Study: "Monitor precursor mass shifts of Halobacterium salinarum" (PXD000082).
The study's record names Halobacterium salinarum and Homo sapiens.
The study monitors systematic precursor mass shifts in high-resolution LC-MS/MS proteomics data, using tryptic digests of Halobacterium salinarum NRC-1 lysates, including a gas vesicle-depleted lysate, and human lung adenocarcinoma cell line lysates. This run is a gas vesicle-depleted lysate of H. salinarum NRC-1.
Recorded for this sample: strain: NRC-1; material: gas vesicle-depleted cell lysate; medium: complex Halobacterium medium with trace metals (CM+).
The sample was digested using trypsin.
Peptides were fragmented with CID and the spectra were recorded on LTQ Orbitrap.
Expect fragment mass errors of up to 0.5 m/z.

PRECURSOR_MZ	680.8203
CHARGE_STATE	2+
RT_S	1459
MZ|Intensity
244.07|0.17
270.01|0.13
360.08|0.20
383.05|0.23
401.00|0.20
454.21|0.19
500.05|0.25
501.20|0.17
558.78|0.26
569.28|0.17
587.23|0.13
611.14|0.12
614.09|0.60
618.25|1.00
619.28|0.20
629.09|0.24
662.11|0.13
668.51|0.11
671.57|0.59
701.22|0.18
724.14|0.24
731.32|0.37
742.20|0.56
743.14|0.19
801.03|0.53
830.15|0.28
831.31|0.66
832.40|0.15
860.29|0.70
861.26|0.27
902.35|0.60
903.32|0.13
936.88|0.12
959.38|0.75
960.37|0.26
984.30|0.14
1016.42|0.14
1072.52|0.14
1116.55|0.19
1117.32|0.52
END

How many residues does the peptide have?
12 residues in total.

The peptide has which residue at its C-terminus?
Arginine, written R.

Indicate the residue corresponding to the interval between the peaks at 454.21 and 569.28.
The gap equals 115.07 and corresponds to aspartate (D), which has a residue mass of 115.03.

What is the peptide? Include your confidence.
{"MLDVAFDDHAAR": "confident, 99%"}

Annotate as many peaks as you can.
454.21: y4 | 569.28: y5 +D | 831.31: y7 +FD | 902.35: y8 +A | 1116.55: y10 +DV | 558.78: y10^2 | 360.08: b3 +MLD | 1016.42: a9 | 671.57: precursor-H2O^2 | 832.40: y7 iso1 | 903.32: y8 iso1

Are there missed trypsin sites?
No site was missed.

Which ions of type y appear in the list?
y4, y5, y7, y8 and y10.

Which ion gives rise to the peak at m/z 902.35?
That's y8 at m/z 902.35, in other words the last 8 residues (AFDDHAAR), charge 1+.

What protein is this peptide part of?
YqjG-type gamma-glutamylcysteinyl-hydroquinonereductase (VNG_2281C, Q9HN26, Halobacterium salinarum), residues 146 to 157.